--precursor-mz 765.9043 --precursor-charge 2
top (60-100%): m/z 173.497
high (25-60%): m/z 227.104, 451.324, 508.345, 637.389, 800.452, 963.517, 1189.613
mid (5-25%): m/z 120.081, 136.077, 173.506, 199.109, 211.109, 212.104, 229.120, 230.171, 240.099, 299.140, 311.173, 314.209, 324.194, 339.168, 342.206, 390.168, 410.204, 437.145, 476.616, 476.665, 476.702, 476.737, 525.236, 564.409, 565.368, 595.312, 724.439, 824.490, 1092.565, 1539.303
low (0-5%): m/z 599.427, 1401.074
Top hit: (+42.01)-VSIPEYYEGK(+304.21) [almost certain, 99%]
Formula: C65[13C]7H108N12[15N]2O22
Calculated mass: 1529.7938 Da
Precursor mass error: +0.2 ppm
Matched intensity: 58%
Bond coverage: 8 of 9
Protein match: Fatty acyl-CoA reductase 1 (Far1, Q922J9)
Position in protein: 2-11
Order not shown by the fragments: V1-S2
Assigned peaks:
ion	m/z
y1	451.324
y2	508.345
y3	637.389
y4	800.452
y5	963.517
y6	1092.565
y7	1189.613
y7^2+	595.312
b2	229.120
b3	342.206
b2-H2O	211.109
b3-H2O	324.194
a3	314.209
internal PE-CO	199.109
internal PE	227.104
internal PEY	390.168
immonium Y	136.077

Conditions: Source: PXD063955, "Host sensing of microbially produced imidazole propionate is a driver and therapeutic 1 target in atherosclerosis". The specimen is from Mus musculus. The enzyme used for digestion was trypsin. The fragmentation method was HCD, and the measurements were made on Orbitrap Fusion.